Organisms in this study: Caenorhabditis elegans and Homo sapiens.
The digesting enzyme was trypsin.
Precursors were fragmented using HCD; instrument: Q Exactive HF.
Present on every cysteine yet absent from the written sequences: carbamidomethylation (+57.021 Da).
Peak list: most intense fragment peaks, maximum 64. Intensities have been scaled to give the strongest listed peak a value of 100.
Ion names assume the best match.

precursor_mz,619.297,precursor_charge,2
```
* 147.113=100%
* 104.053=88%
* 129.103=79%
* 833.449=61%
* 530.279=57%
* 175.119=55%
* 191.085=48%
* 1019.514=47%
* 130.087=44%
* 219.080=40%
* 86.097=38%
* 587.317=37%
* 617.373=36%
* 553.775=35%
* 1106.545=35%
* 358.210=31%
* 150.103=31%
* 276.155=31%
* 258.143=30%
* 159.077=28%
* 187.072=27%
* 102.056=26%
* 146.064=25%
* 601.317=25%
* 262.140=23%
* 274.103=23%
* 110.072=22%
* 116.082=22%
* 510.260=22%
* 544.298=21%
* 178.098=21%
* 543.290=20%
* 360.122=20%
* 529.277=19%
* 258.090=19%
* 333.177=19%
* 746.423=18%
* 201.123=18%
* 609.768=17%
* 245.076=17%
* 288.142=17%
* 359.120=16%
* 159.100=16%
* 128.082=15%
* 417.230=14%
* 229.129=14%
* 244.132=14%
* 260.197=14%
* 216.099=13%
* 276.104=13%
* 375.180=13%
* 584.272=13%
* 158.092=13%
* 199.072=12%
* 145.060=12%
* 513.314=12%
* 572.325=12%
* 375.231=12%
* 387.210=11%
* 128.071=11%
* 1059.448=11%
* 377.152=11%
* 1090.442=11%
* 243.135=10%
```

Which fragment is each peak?
147.11 -> y1 | 617.37 -> y5 | 746.42 -> y6 | 833.45 -> y7 | 417.23 -> y7²⁺ | 1019.51 -> y9 | 510.26 -> y9²⁺ | 1106.55 -> y10 | 553.78 -> y10²⁺ | 219.08 -> b2 | 276.10 -> b3 | 129.10 -> y1-H2O | 130.09 -> y1-NH3 | 513.31 -> y4-NH3 | 258.09 -> b3-H2O | 191.09 -> a2 | 274.10 -> SGE internal | 86.10 -> immonium L/I | 102.06 -> immonium E | 104.05 -> immonium M

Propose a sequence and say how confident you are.
  MSGESESNLRK (firm, 99%)

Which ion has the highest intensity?
At m/z 147.113: y1, corresponding to the last residue (K), charge 1+.

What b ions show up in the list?
b2 and b3.

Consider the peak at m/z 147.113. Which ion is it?
m/z 147.113 is labelled y1, which refers to the last residue (K), charge 1+.

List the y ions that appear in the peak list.
y1, y5, y6, y7, y9 and y10.